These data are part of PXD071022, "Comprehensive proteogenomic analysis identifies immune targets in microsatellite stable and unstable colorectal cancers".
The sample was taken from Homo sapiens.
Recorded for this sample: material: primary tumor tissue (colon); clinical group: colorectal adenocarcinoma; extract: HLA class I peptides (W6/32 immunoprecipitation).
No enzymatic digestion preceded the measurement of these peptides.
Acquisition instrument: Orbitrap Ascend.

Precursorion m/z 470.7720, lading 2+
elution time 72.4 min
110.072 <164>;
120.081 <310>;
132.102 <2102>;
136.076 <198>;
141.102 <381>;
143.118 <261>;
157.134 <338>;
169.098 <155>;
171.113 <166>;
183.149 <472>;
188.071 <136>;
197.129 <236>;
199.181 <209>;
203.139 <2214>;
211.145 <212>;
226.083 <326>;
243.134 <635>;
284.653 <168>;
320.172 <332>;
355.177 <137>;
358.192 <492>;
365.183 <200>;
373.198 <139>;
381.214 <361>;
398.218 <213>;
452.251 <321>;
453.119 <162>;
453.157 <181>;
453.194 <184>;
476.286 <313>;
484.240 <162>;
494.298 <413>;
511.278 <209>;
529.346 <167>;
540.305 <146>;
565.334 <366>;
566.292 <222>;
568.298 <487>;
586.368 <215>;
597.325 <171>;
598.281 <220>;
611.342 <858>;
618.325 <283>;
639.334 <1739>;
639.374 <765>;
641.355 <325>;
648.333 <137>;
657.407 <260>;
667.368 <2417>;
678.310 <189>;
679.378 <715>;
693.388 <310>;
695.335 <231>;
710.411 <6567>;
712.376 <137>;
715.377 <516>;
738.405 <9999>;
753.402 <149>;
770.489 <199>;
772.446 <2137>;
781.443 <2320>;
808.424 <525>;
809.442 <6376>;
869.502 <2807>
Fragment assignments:
132.102 y1
203.139 y2
586.368 y6
772.446 y7
869.502 y8
169.098 b2
355.177 b3
511.278 b4
568.298 b5
284.653 b5++
639.334 b6
320.172 b6++
738.405 b7
809.442 b8
141.102 a2
540.305 a5
611.342 a6
710.411 a7
781.443 a8
143.118 int AV-CO
171.113 int AV
667.368 int PWRGAV
Rank 1: APWRGAVAL
P(correct): 99%
Precursor mass error: +0.4 ppm
Matched intensity: 77%
Backbone bonds with an ion: 8 of 8
Source protein: Protein PEAK3 (PEAK3, Q6ZS72)
Position in protein: 245-253
Taxon: Homo sapiens
Neutral mass: 939.529 Da